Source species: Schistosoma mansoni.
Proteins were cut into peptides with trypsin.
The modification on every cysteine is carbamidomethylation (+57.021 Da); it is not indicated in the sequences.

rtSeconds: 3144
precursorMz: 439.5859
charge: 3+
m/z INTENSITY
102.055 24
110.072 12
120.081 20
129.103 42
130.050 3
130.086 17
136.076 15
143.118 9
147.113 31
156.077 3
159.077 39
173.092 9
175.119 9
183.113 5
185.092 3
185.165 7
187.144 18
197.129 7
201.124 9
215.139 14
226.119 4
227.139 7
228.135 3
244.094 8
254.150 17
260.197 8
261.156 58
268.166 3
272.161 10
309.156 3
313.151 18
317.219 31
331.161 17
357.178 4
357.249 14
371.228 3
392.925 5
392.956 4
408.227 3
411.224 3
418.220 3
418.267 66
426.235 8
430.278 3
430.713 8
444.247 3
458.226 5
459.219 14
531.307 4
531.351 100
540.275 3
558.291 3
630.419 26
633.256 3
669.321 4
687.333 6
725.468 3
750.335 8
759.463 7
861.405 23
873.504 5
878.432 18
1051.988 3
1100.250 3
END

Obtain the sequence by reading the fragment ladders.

Precursor m/z 439.5859 at 3+ works out to 1315.736 Da neutral mass.

y-ion ladder, read starting at the C-terminus, from H2O plus a proton (19.018):
y1 147.113: +128.095 = K
y2 260.197: +113.084 = L/I
y3 317.219: +57.022 = G
y4 418.267: +101.048 = T
y5 531.351: +113.084 = L/I
y6 630.419: +99.068 = V
y7 759.463: +129.044 = E
y8 873.504: +114.041 = N
Whole peptide (MH+) minus the last y ion: 443.24 = residues not identified by this step

b series, read from the N-terminus, beginning at a proton (1.007):
b2 159.077: +158.070 = maybe A + S, or G + T; order not shown
b4 331.161: +172.084 = maybe A + T; order not shown
b5 444.247: +113.086 = L/I
b6 558.291: +114.044 = N
b7 687.333: +129.042 = E

Result: (158.070 Da)(172.084 Da)LNEVLTGLK, incomplete where a mass is shown. I and L are not distinguished.

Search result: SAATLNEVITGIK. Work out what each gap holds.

- SA: calculated 158.069, observed 158.070
- AT: calculated 172.085, observed 172.084
The whole peptide comes to 1315.735 Da, against 1315.736 measured.

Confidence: very high, 99%
Fragment matches:
- imm. E, 102.055
- y1-H2O, 129.103
- y1-NH3, 130.086
- y1, 147.113
- b2, 159.077
- int AT, 173.092
- int TL-CO, 187.144
- int TL-H2O, 197.129
- y4-NH3²⁺, 201.124
- int TL, 215.139
- int LN, 228.135
- int NE, 244.094
- int ITG-H2O, 254.150
- y2, 260.197
- int ITG, 272.161
- b4-H2O, 313.151
- y3, 317.219
- b4, 331.161
- int LNE, 357.178
- y7-H2O²⁺, 371.228
- y4, 418.267
- b5-H2O, 426.235
- b5, 444.247
- int TLNE, 458.226
- y5, 531.351
- b6-H2O, 540.275
- b6, 558.291
- y6, 630.419
- b7-H2O, 669.321
- b7, 687.333
- y7, 759.463
- y8, 873.504